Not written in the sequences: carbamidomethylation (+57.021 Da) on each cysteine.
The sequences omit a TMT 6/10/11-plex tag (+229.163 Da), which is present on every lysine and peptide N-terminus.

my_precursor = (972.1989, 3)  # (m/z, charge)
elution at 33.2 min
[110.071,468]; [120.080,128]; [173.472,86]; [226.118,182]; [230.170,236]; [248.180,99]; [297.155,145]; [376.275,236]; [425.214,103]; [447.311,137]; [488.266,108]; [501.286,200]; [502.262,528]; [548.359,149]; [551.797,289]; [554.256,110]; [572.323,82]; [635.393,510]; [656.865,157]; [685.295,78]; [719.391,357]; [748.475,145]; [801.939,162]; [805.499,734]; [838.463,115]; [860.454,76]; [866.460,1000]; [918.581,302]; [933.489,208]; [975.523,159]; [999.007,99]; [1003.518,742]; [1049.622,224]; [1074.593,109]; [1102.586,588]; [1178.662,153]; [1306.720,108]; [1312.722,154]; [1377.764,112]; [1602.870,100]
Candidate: VGDAFFHVPLPQAQEMLGISTAK (prob. 0.99)
Elemental formula: C128[13C]8H214N30[15N]2O36S
Calculated mass: 2913.5828 Da
Precursor mass error: -2.7 ppm
Matched intensity: 97%
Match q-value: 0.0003
Organism: Chaetomium thermophilum
Annotation: 110.071 immonium H | 120.080 immonium F | 226.118 internal-PQ | 230.170 tag ion | 297.155 internal-PQA | 376.275 y1 | 425.214 internal-PQAQ | 447.311 y2 | 501.286 b3 | 502.262 b7^2 | 548.359 y3 | 551.797 b8^2 | 554.256 internal-PQAQE | 572.323 b4 | 635.393 y4 | 656.865 b10^2 | 685.295 internal-PQAQEM | 719.391 b5 | 748.475 y5 | 801.939 y13^2 | 805.499 y6 | 838.463 a6 | 860.454 b14-NH3^2 | 866.460 b6 | 918.581 y7 | 933.489 b15^2 | 975.523 a7 | 999.007 b16^2 | 1003.518 b7 | 1049.622 y8 | 1074.593 a8 | 1102.586 b8 | 1178.662 y9 | 1306.720 y10 | 1312.722 b10 | 1377.764 y11 | 1602.870 y13

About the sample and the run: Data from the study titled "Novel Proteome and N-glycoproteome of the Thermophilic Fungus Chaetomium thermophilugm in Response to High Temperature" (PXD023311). organism=Thermochaetoides thermophila. Conditions of this sample: strain: CGMCC 3.17990; material: mycelium; medium: CCM medium; time: 3 days growth; temperature: 30, 50 and 55 °C mixed in one TMT set; fraction: 18. Protein cleavage by trypsin. Instrument and fragmentation method: Q Exactive Plus, HCD.